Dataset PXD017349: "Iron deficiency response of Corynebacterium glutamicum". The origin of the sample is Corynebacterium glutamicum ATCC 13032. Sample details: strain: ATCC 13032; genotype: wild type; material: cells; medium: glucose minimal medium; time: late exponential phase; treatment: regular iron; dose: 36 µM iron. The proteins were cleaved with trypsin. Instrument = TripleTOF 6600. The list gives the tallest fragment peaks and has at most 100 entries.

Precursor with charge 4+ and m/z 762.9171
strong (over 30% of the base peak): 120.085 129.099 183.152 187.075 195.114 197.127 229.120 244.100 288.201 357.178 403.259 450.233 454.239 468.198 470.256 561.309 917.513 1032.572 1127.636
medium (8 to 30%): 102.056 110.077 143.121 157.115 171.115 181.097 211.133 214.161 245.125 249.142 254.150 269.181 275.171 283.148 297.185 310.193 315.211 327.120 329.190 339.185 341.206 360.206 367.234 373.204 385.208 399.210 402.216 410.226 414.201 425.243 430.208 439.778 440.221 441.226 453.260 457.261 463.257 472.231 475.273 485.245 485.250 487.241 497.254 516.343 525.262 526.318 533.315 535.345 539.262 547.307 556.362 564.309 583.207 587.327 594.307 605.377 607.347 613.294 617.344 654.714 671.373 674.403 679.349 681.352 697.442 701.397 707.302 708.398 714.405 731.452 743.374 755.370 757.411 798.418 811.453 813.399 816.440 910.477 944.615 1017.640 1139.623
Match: AGIDQIKANLEDAGIDALIPIGGEGTLKGAK
Posterior probability: 60%
Not ruled out: n/a
Observed mass: 3047.639 Da
Assigned peaks:
Imm-E	102.06
y_3+	275.17
b_4+	357.18
y_4+	403.26
b_5+	485.25
y_5+	516.34
b_7-H2O+	708.40
y_10+	917.51
y_12+	1127.64